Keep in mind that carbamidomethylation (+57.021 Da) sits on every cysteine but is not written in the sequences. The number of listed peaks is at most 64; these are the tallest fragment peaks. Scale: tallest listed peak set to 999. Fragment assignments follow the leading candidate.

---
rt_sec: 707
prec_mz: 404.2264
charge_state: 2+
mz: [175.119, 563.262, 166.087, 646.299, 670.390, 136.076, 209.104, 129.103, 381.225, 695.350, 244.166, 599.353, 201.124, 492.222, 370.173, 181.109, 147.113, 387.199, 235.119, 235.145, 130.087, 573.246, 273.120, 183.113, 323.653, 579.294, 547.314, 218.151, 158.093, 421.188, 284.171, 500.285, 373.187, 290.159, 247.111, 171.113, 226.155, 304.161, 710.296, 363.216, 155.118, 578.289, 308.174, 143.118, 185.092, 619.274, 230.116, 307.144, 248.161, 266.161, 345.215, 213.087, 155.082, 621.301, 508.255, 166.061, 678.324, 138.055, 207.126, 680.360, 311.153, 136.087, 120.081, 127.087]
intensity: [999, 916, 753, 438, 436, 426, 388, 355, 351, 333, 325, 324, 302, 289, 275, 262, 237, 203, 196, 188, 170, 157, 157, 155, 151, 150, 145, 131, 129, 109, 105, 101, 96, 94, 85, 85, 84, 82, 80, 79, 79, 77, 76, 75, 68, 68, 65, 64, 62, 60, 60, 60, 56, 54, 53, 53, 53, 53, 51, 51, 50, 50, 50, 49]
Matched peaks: 158.093 y1-17, 175.119 y1, 181.109 a2, 209.104 b2, 273.120 y2-17, 290.159 b3-18, 308.174 b3, 370.173 y3-17, 387.199 y3, 500.285 y4, 599.353 y5, 670.390 y6
Ranking:
* HAVIPDR [near certain, 99%]
Modified residues: none | Monoisotopic mass: 806.4399 Da | Precursor error: -2.0 ppm | Backbone bonds with an ion: 5 of 6 | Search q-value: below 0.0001 | Measured neutral mass: 806.438 Da | Residues the ladder does not order: P5-D6
Probable co-eluting peptide: VM[Oxidation]AAMDR [z=2] - 247.111 b2, 421.188 y3, 492.222 y4, 563.262 y5, 710.296 y6

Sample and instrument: The sample is from Moorella thermoacetica ATCC 39073. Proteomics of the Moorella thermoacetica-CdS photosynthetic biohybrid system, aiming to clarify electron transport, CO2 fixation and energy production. The sample: strain: ATCC 39073. For digestion, trypsin was used. Setup: Orbitrap Fusion Lumos, HCD.